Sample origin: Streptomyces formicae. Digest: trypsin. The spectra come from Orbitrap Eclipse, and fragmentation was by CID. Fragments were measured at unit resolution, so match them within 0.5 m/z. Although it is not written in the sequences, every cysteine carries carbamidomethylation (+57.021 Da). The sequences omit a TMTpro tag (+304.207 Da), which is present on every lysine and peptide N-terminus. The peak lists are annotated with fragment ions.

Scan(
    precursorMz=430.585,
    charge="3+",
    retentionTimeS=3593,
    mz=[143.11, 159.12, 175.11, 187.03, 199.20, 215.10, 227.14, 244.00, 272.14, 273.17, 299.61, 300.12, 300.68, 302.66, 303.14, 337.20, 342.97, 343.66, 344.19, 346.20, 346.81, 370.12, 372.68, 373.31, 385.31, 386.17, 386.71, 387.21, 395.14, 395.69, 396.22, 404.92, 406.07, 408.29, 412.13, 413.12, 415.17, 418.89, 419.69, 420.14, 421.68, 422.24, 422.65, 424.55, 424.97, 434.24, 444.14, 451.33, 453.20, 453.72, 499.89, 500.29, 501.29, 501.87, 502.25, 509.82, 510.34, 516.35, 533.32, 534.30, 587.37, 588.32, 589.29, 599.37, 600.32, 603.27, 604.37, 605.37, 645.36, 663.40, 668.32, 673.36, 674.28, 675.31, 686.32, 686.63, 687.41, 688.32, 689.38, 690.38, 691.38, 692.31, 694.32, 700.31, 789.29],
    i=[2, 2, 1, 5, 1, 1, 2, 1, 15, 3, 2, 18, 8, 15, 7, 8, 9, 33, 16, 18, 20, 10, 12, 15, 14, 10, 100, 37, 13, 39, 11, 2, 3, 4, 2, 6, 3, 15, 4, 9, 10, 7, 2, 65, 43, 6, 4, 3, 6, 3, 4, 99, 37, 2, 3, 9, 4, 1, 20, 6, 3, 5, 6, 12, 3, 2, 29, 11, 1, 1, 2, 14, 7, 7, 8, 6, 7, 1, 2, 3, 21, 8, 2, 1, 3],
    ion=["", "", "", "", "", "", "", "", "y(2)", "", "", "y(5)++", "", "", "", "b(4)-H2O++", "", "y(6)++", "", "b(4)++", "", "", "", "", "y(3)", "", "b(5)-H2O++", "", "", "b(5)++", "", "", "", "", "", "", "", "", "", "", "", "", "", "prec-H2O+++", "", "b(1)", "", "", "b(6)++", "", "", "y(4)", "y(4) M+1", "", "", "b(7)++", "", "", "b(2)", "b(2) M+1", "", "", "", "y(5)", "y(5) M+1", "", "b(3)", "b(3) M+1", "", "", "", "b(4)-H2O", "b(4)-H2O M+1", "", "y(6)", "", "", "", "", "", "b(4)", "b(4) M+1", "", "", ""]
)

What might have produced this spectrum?
#1 EVASVDLPR (0.99)

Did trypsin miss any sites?
There are none.

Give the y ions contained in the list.
y2, y3, y4, y5 and y6.

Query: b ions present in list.
b1, b2, b3, b4, b5, b6 and b7.